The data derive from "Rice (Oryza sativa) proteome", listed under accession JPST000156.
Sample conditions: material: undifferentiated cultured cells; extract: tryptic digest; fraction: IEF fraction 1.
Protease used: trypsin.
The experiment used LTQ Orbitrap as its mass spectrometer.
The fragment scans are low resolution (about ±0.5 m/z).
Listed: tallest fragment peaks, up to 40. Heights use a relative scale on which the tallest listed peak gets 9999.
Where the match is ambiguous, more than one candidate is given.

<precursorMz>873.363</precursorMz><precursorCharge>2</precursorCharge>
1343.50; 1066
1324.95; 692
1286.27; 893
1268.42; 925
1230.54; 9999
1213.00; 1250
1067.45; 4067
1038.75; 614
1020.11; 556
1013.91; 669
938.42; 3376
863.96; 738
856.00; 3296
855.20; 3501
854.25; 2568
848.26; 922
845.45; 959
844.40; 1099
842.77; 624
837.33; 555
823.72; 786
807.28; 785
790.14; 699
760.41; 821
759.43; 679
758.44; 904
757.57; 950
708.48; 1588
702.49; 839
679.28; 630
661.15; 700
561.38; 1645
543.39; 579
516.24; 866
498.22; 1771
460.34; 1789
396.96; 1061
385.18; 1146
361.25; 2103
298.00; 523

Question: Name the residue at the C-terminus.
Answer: R, arginine.

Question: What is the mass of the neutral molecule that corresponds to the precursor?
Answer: Multiplying (m/z − 1.00728) by 2 gives a neutral mass of 1744.711 Da.

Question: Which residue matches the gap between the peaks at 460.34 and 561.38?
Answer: The residue matching the gap of 101.04 is threonine (T), residue mass 101.05.

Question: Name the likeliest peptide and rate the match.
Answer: EGDTIYEDDFTGNNR - secure, 99%

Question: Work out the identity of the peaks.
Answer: 1230.54 (y10), 1067.45 (y9), 938.42 (y8), 460.34 (y4), 498.22 (b5-H2O), 561.38 (y5), 708.48 (y6), 385.18 (b4-H2O or y3-H2O), 1343.50 (b12 or y11), 1268.42 (b11-H2O), 516.24 (b5), 661.15 (b6-H2O), 679.28 (b6), 543.39 (y5-H2O)

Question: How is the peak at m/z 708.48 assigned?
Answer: You are looking at y6 at m/z 708.48, which corresponds to the last 6 residues (FTGNNR), charge 1+.

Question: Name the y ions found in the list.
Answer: y4, y5, y6, y8, y9 and y10.

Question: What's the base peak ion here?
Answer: m/z 1230.54 is labelled y10, which refers to the last 10 residues (YEDDFTGNNR), charge 1+.